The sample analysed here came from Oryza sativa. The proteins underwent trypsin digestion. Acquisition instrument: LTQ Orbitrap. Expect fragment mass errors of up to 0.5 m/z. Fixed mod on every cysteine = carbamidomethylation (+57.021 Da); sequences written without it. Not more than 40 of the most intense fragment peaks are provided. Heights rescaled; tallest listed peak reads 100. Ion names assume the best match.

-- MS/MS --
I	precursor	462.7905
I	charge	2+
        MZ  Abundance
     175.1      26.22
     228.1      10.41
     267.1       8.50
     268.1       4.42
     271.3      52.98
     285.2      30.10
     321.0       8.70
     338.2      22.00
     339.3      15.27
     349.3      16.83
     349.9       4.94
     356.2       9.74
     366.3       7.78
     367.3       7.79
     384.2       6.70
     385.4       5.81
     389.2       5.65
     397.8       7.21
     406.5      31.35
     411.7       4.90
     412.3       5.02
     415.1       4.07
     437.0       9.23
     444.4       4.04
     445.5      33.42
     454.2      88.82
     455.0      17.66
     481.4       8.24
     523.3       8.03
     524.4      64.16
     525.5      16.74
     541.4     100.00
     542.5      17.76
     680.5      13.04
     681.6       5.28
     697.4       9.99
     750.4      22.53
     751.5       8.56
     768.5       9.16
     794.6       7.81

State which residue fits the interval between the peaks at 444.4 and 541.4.
The distance between the peaks is 97.0, which fits the residue mass of proline (P), 97.1.

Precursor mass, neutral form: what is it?
The m/z less the proton mass (1.00728), all multiplied by 2, is 923.566 Da.

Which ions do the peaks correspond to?
  175.1 y_1
  444.4 y_3
  541.4 y_4
  271.3 y_4^2
  321.0 y_5^2
  697.4 y_6
  349.3 y_6^2
  406.5 y_7^2
  228.1 b_2
  285.2 b_3
  384.2 b_4
  481.4 b_5
  750.4 b_7
  680.5 y_6-17
  794.6 y_7-17
  267.1 b_3-18
  366.3 b_4-18
  367.3 b_4-17
  454.2 prec-18^2
  542.5 y_4 13C
  681.6 y_6-17 13C
  751.5 b_7 13C

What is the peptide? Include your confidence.
INGVPIRR
Certainty: 0.98

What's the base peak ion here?
The m/z 541.4 peak is y_4, meaning the last 4 residues (PIRR), charge 1+.

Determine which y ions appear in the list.
y1, y3, y4, y5, y6 and y7.